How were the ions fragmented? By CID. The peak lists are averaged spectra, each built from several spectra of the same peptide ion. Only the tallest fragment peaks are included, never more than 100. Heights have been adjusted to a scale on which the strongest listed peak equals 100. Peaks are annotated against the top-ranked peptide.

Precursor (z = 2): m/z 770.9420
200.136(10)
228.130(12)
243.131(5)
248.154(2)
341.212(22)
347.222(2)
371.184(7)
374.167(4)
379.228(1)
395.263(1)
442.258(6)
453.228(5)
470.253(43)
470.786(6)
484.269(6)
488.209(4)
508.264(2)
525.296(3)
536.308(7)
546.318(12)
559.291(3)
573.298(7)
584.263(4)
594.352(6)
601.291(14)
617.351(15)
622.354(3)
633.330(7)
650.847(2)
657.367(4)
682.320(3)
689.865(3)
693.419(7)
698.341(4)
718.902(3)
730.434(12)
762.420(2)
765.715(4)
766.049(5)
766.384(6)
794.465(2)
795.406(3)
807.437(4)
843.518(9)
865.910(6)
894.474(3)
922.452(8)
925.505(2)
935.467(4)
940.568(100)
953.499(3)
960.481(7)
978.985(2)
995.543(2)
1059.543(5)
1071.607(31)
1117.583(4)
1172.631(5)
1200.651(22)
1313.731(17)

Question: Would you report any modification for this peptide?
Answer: None.

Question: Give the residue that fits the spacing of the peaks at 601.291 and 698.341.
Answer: Gap 97.050: proline (P), residue mass 97.053.

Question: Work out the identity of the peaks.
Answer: y2 248.154 | y3 347.222 | y5 546.318 | y6 617.351 | y7 730.434 | y8 843.518 | y9 940.568 | y9++ 470.786 | y10 1071.607 | y10++ 536.308 | y11 1200.651 | y12 1313.731 | y12++ 657.367 | b2 228.130 | b3 341.212 | b4 470.253 | b5 601.291 | b6 698.341 | b9 995.543 | b4-NH3 453.228 | b5-NH3 584.263 | a2 200.136 | a4 442.258 | a5 573.298 | precursor-NH3++ 762.420 | int. LE 243.131 | int. LEM 374.167 | int. PLLA 395.263 | int. PLLAAQ 594.352

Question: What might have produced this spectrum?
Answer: {"NILEMPLLAAQVTK": "almost certain"}